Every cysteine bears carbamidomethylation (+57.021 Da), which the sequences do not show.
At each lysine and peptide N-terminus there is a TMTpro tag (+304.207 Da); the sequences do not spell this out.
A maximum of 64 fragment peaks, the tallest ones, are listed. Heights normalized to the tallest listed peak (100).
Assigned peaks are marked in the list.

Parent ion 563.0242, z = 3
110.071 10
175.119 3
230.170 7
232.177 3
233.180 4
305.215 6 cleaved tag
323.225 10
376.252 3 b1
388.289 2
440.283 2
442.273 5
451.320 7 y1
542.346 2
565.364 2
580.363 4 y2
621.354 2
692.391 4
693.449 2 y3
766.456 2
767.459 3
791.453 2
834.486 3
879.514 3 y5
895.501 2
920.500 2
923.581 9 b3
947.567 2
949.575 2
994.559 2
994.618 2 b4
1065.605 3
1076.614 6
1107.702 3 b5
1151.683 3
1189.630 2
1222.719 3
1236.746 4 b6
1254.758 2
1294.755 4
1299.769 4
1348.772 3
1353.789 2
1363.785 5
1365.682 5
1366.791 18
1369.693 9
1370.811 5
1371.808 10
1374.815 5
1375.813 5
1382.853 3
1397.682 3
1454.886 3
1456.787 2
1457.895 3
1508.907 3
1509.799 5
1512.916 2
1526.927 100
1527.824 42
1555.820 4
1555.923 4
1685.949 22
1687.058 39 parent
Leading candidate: AKDALEK, fairly high, 90%
PTMs: only the fixed ones
Molecular formula: C57[13C]21H134N12[15N]6O21
Monoisotopic mass: 1686.0498 Da
Mass error: +0.6 ppm
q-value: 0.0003
From protein: Lupus La protein homolog (Ssb, P38656)
Position in protein: 278-284
Species: Rattus norvegicus

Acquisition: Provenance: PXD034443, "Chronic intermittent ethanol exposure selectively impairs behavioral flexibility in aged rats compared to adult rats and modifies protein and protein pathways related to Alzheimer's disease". Sample species: Rattus norvegicus. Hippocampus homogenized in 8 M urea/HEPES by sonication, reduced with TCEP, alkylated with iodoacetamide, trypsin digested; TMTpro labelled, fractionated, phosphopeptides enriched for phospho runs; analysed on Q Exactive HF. Enzyme used for proteolysis: trypsin. Spectra were acquired on Q Exactive HF.